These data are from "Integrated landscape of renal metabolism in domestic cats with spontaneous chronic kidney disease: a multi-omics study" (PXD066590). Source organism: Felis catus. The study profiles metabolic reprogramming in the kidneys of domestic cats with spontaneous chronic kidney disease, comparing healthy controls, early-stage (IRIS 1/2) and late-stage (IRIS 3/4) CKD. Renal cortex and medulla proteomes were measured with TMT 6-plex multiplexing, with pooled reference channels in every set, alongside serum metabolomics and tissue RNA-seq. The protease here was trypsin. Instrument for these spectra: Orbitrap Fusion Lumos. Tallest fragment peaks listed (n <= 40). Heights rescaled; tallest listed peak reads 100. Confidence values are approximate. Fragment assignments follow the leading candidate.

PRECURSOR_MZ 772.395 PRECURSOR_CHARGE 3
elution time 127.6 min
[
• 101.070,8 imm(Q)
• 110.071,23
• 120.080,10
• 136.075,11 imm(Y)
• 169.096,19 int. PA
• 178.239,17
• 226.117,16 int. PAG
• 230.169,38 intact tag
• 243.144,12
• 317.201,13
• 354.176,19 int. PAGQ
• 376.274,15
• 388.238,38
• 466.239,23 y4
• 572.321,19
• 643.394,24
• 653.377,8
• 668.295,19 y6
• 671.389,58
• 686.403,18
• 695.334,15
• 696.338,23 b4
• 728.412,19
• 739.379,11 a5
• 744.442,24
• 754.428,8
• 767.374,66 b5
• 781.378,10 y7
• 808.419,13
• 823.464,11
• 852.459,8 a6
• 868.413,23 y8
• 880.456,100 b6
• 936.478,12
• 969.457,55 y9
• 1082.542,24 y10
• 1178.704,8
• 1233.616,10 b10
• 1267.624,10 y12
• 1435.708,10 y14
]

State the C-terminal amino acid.
Arginine, written R.

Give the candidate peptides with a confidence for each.
[TMT6plex]-YESSALPAGQLTSLSDYAGR
How sure: secure, 99%

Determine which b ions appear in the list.
b4, b5, b6 and b10.